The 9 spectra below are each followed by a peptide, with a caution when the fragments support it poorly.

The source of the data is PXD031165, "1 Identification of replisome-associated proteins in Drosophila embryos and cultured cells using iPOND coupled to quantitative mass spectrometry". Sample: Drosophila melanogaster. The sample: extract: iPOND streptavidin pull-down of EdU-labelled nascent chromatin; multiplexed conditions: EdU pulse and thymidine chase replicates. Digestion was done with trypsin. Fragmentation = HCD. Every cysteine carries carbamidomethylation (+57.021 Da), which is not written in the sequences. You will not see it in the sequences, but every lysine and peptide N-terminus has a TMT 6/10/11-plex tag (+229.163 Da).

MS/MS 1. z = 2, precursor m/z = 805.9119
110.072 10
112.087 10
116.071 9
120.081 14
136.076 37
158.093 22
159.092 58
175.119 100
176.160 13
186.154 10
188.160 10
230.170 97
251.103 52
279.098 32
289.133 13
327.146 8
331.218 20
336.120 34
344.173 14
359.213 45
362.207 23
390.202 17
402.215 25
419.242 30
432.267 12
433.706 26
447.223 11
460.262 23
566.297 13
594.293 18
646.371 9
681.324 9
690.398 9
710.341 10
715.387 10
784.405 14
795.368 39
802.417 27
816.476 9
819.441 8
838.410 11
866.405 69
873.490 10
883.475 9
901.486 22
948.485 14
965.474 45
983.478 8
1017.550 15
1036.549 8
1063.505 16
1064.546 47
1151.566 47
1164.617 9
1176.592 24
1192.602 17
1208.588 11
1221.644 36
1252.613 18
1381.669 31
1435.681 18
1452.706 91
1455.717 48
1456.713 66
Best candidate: ETPASSVYWWR [99%]
Mods: only the fixed ones
Elemental formula: C73[13C]4H108N17[15N]O20
Calculated mass: 1609.8092 Da
Precursor error: +0.0 ppm
Protein match: Polymerase (DNA-directed), delta interacting protein 2, isoform B (POLDIP2, Q8IPQ6)
Matched peaks:
  112.087 immonium R-NH3
  136.076 immonium Y
  158.093 y1-NH3
  159.092 immonium W
  175.119 y1
  230.170 tag ion
  331.218 a1
  344.173 y2-NH3
  359.213 b1
  432.267 a2
  460.262 b2
  710.341 y4
  715.387 b5
  784.405 b6-H2O
  802.417 b6
  873.490 a7
  883.475 b7-H2O
  901.486 b7
  965.474 y7-H2O
  983.478 y7
  1036.549 a8
  1064.546 b8
  1151.566 y9
  1252.613 y10

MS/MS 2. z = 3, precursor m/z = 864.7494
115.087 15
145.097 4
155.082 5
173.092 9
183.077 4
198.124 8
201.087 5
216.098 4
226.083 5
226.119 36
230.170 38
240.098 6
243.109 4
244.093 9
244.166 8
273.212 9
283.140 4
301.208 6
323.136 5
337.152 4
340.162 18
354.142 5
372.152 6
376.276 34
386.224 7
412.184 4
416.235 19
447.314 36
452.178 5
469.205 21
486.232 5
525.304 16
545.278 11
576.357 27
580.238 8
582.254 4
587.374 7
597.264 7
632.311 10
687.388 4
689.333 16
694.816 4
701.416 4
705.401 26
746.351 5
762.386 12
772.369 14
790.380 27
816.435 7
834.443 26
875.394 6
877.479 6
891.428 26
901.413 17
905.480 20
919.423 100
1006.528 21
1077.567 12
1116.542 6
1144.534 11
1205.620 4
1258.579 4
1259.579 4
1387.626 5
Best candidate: ADESGTEPQNEQATAEEEAK [99%]
Mods: only the fixed ones
Elemental formula: C100[13C]8H172N26[15N]2O45
Calculated mass: 2591.2240 Da
Precursor error: +0.9 ppm
Protein match: LD07162p (vig, Q9V426)
Matched peaks:
  145.097 int AT-CO
  155.082 int AT-H2O
  173.092 int AT
  183.077 int AE-H2O
  198.124 int PQ-CO
  201.087 int AE
  216.098 int NE-CO
  226.083 int NE-H2O
  226.119 int PQ
  230.170 tag ion
  243.109 int QN
  244.093 int NE
  273.212 a1
  301.208 b1
  340.162 int PQN
  354.142 int QNE-H2O
  372.152 int QNE
  376.276 y1
  416.235 b2
  447.314 y2
  469.205 int EPQN
  545.278 b3
  576.357 y3
  597.264 int PQNEQ
  632.311 b4
  687.388 y4-H2O
  689.333 b5
  705.401 y4
  762.386 a6
  772.369 b6-H2O
  790.380 b6
  816.435 y5-H2O
  834.443 y5
  891.428 a7
  901.413 b7-H2O
  905.480 y6
  919.423 b7
  1006.528 y7
  1077.567 y8
  1116.542 a9
  1144.534 b9
  1205.620 y9
  1258.579 b10
  1259.579 b10 isotope
  1387.626 b11

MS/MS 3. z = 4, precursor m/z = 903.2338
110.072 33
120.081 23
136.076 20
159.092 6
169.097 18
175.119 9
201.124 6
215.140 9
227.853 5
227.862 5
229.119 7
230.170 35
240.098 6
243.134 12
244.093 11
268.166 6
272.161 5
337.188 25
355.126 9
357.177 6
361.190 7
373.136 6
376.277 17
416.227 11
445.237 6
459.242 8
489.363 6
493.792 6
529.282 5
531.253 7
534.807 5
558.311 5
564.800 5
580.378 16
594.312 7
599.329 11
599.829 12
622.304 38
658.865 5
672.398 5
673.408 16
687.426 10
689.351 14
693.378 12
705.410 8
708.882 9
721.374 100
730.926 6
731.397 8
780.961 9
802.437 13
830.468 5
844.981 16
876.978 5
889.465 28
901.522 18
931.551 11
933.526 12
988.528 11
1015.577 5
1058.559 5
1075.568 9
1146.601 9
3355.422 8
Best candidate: DNYVPAVSALEQDIIEVDADTKEM[+15.9949]LK [90%]
Mods: oxidation on M24
Elemental formula: C150[13C]12H264N33[15N]3O53S
Calculated mass: 3608.9104 Da
Precursor error: -1.2 ppm
Protein match: Small ribosomal subunit protein eS17 (RpS17, P17704)
Matched peaks:
  136.076 immonium Y
  230.170 tag ion
  268.166 int VPA
  272.161 int SAL
  355.126 int EQD-H2O
  357.177 int QDI
  373.136 int EQD
  376.277 y1
  459.242 b2
  489.363 y2
  594.312 a3
  622.304 b3
  673.408 y8-CH4SO^2+
  693.378 a4
  705.410 y8^2+
  721.374 b4
  844.981 y11-CH4SO^2+
  876.978 y11^2+
  889.465 b6
  901.522 y12-CH4SO^2+
  933.526 y12^2+
  988.528 b7
  1075.568 b8
  1146.601 b9

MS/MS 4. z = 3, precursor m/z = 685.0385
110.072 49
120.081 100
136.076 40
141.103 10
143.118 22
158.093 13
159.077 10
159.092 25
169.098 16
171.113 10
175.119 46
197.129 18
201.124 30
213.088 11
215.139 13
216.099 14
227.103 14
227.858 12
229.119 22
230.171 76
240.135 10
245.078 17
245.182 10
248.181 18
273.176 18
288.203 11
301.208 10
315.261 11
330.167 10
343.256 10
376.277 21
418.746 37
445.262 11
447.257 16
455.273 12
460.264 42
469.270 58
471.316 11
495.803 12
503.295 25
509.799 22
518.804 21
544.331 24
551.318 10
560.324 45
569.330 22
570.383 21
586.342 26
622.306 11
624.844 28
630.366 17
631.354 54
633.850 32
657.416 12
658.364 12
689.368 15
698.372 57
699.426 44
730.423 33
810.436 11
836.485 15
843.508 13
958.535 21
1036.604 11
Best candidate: EGLEFQLDTWATGK [45%]; alternatively TNSSRLNSSFTRGIGAR [5%]; alternatively another sequence or form [50%]
Another sequence also explains some of the peaks.
Matched peaks, taking the likeliest candidate:
  120.081 immonium F
  159.092 immonium W
  230.171 tag ion
  376.277 y1
  624.844 y9^2+
  630.366 a4
  658.364 b4
  689.368 y10-H2O^2+
  698.372 y10^2+
  810.436 y12-H2O^2+

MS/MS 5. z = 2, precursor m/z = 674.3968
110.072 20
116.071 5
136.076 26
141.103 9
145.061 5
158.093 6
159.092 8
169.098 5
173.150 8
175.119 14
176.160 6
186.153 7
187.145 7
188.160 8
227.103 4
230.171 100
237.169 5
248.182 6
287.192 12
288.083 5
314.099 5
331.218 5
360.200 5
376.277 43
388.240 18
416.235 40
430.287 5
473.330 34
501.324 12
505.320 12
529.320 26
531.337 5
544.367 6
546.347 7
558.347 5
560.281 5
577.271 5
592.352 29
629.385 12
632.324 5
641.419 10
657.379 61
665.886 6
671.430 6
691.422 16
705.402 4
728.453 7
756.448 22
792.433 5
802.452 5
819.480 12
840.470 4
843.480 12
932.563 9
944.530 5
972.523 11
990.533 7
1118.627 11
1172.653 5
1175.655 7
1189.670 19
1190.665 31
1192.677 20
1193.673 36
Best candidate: GELQVSEK [99%]
Mods: only the fixed ones
Elemental formula: C53[13C]8H104N12[15N]2O19
Calculated mass: 1346.7811 Da
Precursor error: -1.5 ppm
Matched peaks:
  230.171 tag ion
  287.192 b1
  376.277 y1
  388.240 a2
  416.235 b2
  501.324 a3
  505.320 y2
  529.320 b3
  592.352 y3
  629.385 a4
  657.379 b4
  665.886 precursor-NH3^2+
  691.422 y4
  728.453 a5
  756.448 b5
  802.452 y5-NH3
  819.480 y5
  843.480 b6
  932.563 y6
  944.530 a7
  972.523 b7

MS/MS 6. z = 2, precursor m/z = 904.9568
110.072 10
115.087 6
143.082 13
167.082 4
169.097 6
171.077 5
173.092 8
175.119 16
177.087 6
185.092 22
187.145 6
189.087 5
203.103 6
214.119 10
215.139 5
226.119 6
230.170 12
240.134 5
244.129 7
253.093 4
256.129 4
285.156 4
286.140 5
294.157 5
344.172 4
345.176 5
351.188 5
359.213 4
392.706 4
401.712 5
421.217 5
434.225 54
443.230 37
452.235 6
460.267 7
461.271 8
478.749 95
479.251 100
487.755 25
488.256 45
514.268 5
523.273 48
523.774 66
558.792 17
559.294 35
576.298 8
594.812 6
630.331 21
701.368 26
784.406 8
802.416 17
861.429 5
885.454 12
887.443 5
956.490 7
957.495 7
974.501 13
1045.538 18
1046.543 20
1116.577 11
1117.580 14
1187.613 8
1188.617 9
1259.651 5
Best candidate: EEAAATTAAAAAATTTSA [99%]
Mods: only the fixed ones
Elemental formula: C71[13C]4H126N19[15N]O31
Calculated mass: 1807.9002 Da
Precursor error: -0.7 ppm
Matched peaks:
  177.087 y2
  214.119 int AAA
  226.119 int AAT-H2O
  230.170 tag ion
  244.129 int AAT
  285.156 int AAAA
  345.176 int AATT
  359.213 b1
  488.256 b2
  559.294 b3
  630.331 b4
  701.368 b5
  784.406 b6-H2O
  802.416 b6
  885.454 b7-H2O
  956.490 b8-H2O
  957.495 b8-H2O isotope
  974.501 b8
  1045.538 b9
  1046.543 b9 isotope
  1116.577 b10
  1117.580 b10 isotope
  1187.613 b11
  1188.617 b11 isotope

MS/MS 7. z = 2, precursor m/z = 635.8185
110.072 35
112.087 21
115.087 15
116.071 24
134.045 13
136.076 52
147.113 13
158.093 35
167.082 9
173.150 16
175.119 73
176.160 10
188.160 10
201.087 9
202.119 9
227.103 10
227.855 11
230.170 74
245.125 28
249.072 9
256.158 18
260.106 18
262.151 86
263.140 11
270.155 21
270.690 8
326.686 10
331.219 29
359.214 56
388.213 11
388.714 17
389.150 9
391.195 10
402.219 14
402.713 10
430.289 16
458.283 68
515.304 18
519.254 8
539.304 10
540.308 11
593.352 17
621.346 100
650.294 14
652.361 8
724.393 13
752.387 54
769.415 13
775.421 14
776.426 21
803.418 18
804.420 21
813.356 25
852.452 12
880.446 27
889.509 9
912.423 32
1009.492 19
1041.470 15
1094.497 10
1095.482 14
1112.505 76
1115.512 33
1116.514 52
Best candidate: EVYMQESR [99%]
Mods: only the fixed ones
Elemental formula: C51[13C]4H88N13[15N]O18S
Calculated mass: 1269.6226 Da
Precursor error: -0.1 ppm
Protein match: Mitochondrial transcription factor A, isoform B (TFAM, Q86BR8)
Matched peaks:
  112.087 immonium R-NH3
  136.076 immonium Y
  158.093 y1-NH3
  175.119 y1
  230.170 tag ion
  245.125 y2-NH3
  260.106 int MQ
  262.151 y2
  263.140 int VY
  331.219 a1
  359.214 b1
  389.150 int MQE
  391.195 y3
  430.289 a2
  458.283 b2
  519.254 y4
  593.352 a3
  621.346 b3
  650.294 y5
  724.393 a4
  752.387 b4
  813.356 y6
  852.452 a5
  880.446 b5
  912.423 y7
  1009.492 b6

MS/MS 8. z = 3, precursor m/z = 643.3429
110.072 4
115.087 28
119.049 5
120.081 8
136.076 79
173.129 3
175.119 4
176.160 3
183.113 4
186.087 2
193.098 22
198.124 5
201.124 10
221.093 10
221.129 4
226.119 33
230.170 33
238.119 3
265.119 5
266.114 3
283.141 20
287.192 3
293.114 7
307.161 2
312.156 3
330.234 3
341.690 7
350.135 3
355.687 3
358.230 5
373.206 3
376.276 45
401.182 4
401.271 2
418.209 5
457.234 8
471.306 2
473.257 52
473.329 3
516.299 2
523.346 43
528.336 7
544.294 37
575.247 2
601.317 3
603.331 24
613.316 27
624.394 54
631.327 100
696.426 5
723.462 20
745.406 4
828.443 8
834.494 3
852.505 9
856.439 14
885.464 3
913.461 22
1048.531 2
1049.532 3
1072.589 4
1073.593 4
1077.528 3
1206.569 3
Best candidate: GADASPQGYEVTFK [99%]
Mods: only the fixed ones
Elemental formula: C81[13C]8H136N18[15N]2O27
Calculated mass: 1927.0093 Da
Precursor error: -1.3 ppm
Protein match: SAM50-like protein CG7639 (CG7639, Q9V784)
Matched peaks:
  120.081 immonium F
  136.076 immonium Y
  173.129 int VT-CO
  183.113 int VT-H2O
  186.087 int QG
  193.098 int GY-CO
  198.124 int PQ-CO
  201.124 int VT
  221.093 int GY
  226.119 int PQ
  230.170 tag ion
  265.119 int YE-CO
  283.141 int PQG
  287.192 b1
  293.114 int YE
  330.234 a2
  350.135 int GYE
  358.230 b2
  376.276 y1
  473.257 b3
  516.299 a4
  523.346 y2
  544.294 b4
  575.247 int PQGYE
  603.331 a5
  613.316 b5-H2O
  624.394 y3
  631.327 b5
  723.462 y4
  828.443 a7
  834.494 y5-H2O
  852.505 y5
  856.439 b7
  885.464 a8
  913.461 b8
  1072.589 y7
  1073.593 y7 isotope

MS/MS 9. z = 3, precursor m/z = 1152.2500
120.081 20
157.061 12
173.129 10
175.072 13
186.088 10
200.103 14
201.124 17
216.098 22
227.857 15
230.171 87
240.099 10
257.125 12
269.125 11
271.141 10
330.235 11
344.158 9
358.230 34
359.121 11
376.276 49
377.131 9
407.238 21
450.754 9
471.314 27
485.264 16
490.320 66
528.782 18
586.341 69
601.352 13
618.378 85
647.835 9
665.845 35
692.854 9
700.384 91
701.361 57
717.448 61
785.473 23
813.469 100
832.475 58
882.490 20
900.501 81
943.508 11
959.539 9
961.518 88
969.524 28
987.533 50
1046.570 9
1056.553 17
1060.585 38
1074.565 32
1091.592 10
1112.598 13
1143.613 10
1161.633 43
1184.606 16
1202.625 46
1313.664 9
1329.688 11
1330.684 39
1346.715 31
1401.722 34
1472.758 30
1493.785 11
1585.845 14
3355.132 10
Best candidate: QIDNLSSSQQAALSSSDFGQTVEDVQNK [99%]
Mods: only the fixed ones
Elemental formula: C139[13C]8H238N38[15N]2O55
Calculated mass: 3453.7265 Da
Precursor error: +0.5 ppm
Protein match: Karst, isoform E (kst, A8JNJ6)
Matched peaks:
  120.081 immonium F
  157.061 int SS-H2O
  173.129 int LS-CO
  175.072 int SS
  186.088 int GQ
  200.103 int QA
  201.124 int LS
  216.098 int SQ
  230.171 tag ion
  257.125 int QQ
  271.141 int QAA
  330.235 a1
  344.158 int SQQ
  358.230 b1
  376.276 y1
  377.131 int SSSD
  471.314 b2
  490.320 y2
  586.341 b3
  601.352 y3-NH3
  618.378 y3
  700.384 b4
  717.448 y4
  785.473 a5
  813.469 b5
  832.475 y5
  882.490 b6-H2O
  900.501 b6
  943.508 y6-H2O
  959.539 a7
  961.518 y6
  969.524 b7-H2O
  987.533 b7
  1046.570 a8
  1056.553 b8-H2O
  1060.585 y7
  1074.565 b8
  1143.613 y8-H2O
  1161.633 y8
  1184.606 b9-H2O
  1202.625 b9
  1313.664 b10-NH3
  1329.688 y10-NH3
  1330.684 b10
  1346.715 y10
  1401.722 b11
  1472.758 b12
  1493.785 y11
  1585.845 b13